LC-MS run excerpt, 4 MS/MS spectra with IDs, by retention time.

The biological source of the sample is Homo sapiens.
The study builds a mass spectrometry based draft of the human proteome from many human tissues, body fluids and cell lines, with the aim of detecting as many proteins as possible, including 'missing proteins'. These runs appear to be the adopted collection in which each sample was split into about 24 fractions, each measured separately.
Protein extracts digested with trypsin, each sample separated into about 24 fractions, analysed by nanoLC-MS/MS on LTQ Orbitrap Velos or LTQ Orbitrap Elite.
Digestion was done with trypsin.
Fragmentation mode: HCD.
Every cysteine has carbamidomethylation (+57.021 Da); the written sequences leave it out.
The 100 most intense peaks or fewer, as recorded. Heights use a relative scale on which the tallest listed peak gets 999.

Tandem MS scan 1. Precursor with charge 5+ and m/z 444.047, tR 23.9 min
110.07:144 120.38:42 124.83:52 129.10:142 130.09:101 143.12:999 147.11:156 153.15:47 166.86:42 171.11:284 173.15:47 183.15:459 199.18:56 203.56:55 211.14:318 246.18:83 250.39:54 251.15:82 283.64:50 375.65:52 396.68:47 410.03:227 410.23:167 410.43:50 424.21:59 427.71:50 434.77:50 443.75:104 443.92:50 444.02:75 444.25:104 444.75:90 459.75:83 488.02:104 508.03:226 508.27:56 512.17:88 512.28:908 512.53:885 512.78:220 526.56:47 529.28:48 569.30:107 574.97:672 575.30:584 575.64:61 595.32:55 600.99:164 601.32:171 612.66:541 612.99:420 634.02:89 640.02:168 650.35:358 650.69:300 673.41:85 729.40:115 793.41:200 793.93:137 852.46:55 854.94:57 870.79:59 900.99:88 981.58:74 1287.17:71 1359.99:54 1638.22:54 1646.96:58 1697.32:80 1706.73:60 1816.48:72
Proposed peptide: AVPLIHQEGNRLYREGHVK
Assignment confidence: 90%
Competing matches: n/a
Assigned peaks:
* 147.11 = y1 +K
* 246.18 = y2 +V
* 569.30 = y5 +EGH
* 793.41 = y13(2+)
* 529.28 = y13(3+)
* 574.97 = y14(3+) +H
* 612.66 = y15(3+) +I
* 650.35 = y16(3+) +L
* 410.03 = y17(5+) +P
* 171.11 = b2 +AV
* 129.10 = y1-H2O
* 130.09 = y1-NH3
* 143.12 = a2
* 110.07 = imm H
* 410.23 = y17(5+) M+1
* 410.43 = y17(5+) M+2
* 575.30 = y14(3+) M+1
* 575.64 = y14(3+) M+2
* 612.99 = y15(3+) M+1
* 650.69 = y16(3+) M+1

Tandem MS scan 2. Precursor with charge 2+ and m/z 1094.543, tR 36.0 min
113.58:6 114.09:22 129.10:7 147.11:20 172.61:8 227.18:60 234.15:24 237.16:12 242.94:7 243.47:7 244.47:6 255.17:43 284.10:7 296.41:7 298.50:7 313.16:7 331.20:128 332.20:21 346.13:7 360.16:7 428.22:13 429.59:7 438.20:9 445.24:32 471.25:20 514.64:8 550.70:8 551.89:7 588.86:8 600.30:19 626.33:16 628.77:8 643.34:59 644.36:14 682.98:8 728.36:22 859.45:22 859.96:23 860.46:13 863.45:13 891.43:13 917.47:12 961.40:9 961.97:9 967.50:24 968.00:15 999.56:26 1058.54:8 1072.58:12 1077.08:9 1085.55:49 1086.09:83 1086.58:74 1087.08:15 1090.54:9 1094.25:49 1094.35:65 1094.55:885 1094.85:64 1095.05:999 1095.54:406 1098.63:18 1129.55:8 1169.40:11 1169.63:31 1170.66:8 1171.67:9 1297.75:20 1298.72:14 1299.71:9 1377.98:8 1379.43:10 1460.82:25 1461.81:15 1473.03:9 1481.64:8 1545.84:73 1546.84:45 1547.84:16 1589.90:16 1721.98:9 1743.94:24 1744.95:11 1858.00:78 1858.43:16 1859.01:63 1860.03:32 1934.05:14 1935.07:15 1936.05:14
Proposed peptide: (ac)-VLTDEQYQAVRAEPTNPSK
Assignment confidence: 90%
Competing matches: n/a
Assigned peaks:
* 147.11 = y1 +K
* 234.15 = y2 +S
* 331.20 = y3 +P
* 445.24 = y4 +N
* 643.34 = y6 +PT
* 1169.63 = y11
* 255.17 = b2 +(ac)-VL
* 600.30 = b5 +TDE
* 129.10 = y1-H2O
* 428.22 = y4-NH3
* 237.16 = b2-H2O
* 114.09 = a1
* 227.18 = a2
* 1085.55 = precursor-H2O(2+)
* 1094.55 = precursor(2+)
* 346.13 = TDE internal
* 332.20 = y3 M+1
* 1095.05 = precursor(2+) M+1
* 1095.54 = precursor(2+) M+2

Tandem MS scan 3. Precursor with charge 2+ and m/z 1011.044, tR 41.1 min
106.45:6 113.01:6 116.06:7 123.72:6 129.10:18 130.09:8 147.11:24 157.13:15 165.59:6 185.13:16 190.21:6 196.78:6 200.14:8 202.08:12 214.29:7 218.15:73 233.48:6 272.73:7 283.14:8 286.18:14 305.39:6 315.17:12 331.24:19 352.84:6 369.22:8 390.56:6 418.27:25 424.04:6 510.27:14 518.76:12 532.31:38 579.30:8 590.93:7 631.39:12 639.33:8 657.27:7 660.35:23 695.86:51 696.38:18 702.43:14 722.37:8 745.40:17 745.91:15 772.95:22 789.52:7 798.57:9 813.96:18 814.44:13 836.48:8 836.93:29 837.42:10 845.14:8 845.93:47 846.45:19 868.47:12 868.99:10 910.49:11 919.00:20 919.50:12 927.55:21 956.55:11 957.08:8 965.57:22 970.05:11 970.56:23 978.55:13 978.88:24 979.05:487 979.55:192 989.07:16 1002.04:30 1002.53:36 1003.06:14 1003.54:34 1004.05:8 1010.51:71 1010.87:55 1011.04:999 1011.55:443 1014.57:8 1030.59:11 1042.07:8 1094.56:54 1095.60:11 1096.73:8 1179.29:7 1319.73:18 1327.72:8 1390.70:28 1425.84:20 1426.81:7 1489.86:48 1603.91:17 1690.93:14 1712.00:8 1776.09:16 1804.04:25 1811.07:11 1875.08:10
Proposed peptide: ALTTM(ox)GFRLSPQAVNSIAK
Assignment confidence: 99%
Competing matches: n/a
Assigned peaks:
* 147.11 = y1 +K
* 218.15 = y2 +A
* 331.24 = y3 +I
* 418.27 = y4 +S
* 532.31 = y5 +N
* 631.39 = y6 +V
* 702.43 = y7 +A
* 1014.57 = y10 +SPQ
* 868.47 = y16(2+)
* 919.00 = y17(2+) +T
* 185.13 = b2 +AL
* 286.18 = b3 +T
* 1094.56 = b10
* 660.35 = b12(2+) +PQ
* 1390.70 = b13 +A
* 695.86 = b13(2+)
* 745.40 = b14(2+) +V
* 845.93 = b16(2+) +NS
* 129.10 = y1-H2O
* 130.09 = y1-NH3
* 200.14 = y2-H2O
* 910.49 = y9-NH3
* 369.22 = b4-H2O
* 836.93 = b16-H2O(2+)
* 157.13 = a2
* 979.05 = precursor-CH4SO(2+)
* 1002.04 = precursor-H2O(2+)
* 1002.53 = precursor-NH3(2+)
* 1011.04 = precursor(2+)
* 315.17 = NSI internal
* 510.27 = PQAVN internal
* 745.91 = b14(2+) M+1
* 837.42 = b16-H2O(2+) M+1
* 919.50 = y17(2+) M+1
* 979.55 = precursor-CH4SO(2+) M+1
* 1011.55 = precursor(2+) M+1

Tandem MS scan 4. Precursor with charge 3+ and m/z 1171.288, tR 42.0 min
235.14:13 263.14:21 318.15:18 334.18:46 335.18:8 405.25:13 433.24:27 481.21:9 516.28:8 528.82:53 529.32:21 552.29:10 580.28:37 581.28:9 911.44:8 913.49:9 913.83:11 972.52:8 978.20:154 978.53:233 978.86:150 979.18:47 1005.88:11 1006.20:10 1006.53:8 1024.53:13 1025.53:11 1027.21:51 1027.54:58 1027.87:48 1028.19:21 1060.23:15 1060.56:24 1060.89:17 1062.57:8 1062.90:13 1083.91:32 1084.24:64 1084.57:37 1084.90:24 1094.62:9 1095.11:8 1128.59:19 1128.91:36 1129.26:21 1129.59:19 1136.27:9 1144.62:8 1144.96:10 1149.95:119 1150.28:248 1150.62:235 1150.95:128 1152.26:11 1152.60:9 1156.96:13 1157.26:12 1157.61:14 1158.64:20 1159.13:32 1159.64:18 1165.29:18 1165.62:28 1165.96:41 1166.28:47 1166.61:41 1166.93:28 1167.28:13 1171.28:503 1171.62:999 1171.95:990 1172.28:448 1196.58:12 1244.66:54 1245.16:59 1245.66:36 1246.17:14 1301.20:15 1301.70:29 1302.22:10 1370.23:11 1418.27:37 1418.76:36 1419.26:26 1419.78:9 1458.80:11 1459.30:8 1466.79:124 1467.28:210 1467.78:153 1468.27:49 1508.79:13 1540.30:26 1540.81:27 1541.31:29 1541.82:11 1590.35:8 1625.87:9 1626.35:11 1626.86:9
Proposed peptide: YVAVM(ox)PPHIGDQPLTGAYTVTLDGRGPSRVISK
Assignment confidence: 90%
Competing matches: n/a
Assigned peaks:
* 528.82 = y10(2+)
* 1094.62 = y21(2+)
* 1158.64 = y22(2+) +Q
* 1244.66 = y24(2+) +GD
* 1301.20 = y25(2+) +I
* 1418.27 = y27(2+) +PH
* 1466.79 = y28(2+) +P
* 1540.30 = y29(2+) +M(ox)
* 1060.23 = y30(3+) +V
* 1083.91 = y31(3+) +A
* 263.14 = b2 +YV
* 334.18 = b3 +A
* 433.24 = b4 +V
* 580.28 = b5 +M(ox)
* 911.44 = b8 +PPH
* 1024.53 = b9 +I
* 1196.58 = b11 +GD
* 516.28 = b5-CH4SO
* 235.14 = a2
* 405.25 = a4
* 552.29 = a5
* 1149.95 = precursor-CH4SO(3+)
* 1165.29 = precursor-H2O(3+)
* 1171.28 = precursor(3+)
* 318.15 = AVM(ox) internal
* 335.18 = b3 M+1
* 529.32 = y10(2+) M+1
* 581.28 = b5 M+1
* 1025.53 = b9 M+1
* 1060.56 = y30(3+) M+1
* 1060.89 = y30(3+) M+2
* 1084.24 = y31(3+) M+1
* 1084.57 = y31(3+) M+2
* 1084.90 = y31(3+) M+3
* 1095.11 = y21(2+) M+1
* 1150.28 = precursor-CH4SO(3+) M+1
* 1150.62 = precursor-CH4SO(3+) M+2
* 1150.95 = precursor-CH4SO(3+) M+3
* 1165.62 = precursor-H2O(3+) M+1
* 1165.96 = precursor-H2O(3+) M+2
* 1171.62 = precursor(3+) M+1
* 1171.95 = precursor(3+) M+2
* 1172.28 = precursor(3+) M+3
* 1245.16 = y24(2+) M+1
* 1245.66 = y24(2+) M+2
* 1246.17 = y24(2+) M+3
* 1301.70 = y25(2+) M+1
* 1418.76 = y27(2+) M+1
* 1419.26 = y27(2+) M+2
* 1467.28 = y28(2+) M+1
* 1467.78 = y28(2+) M+2
* 1540.81 = y29(2+) M+1
* 1541.31 = y29(2+) M+2
* 1541.82 = y29(2+) M+3